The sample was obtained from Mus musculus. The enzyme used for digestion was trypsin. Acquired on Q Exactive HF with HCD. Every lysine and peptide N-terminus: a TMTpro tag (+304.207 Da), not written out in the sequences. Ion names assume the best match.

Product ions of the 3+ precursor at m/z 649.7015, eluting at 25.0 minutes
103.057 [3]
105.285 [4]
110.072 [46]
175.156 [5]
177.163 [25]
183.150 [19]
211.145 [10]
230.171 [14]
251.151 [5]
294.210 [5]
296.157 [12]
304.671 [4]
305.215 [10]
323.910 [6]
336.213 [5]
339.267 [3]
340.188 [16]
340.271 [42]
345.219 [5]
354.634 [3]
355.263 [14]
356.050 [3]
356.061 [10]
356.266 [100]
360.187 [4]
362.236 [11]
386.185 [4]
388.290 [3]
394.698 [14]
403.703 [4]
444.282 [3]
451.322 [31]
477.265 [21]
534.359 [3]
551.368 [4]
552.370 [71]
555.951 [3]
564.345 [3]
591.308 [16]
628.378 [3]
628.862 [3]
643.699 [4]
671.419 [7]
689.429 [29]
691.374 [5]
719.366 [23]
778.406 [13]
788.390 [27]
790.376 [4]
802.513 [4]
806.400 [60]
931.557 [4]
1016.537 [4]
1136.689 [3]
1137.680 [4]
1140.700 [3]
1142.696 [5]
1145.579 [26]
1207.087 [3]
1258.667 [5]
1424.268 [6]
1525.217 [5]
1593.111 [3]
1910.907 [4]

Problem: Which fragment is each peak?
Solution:
  451.322 y1
  552.370 y2
  689.429 y3
  345.219 y3 2+
  802.513 y4
  931.557 y5
  362.236 b1
  477.265 b2
  591.308 b3
  719.366 b4
  806.400 b5
  1016.537 b7
  1145.579 b8
  1258.667 b9
  534.359 y2-H2O
  671.419 y3-H2O
  336.213 y3-H2O 2+
  788.390 b5-H2O
  691.374 a4
  778.406 a5
  643.699 precursor-H2O 3+
  183.150 int(PI-CO)
  211.145 int(PI)
  251.151 int(LH)
  340.188 int(PIE)
  110.072 immonium H
  305.215 tag ion

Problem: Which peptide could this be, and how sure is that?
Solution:
1. GDNQSPIELHTK	99%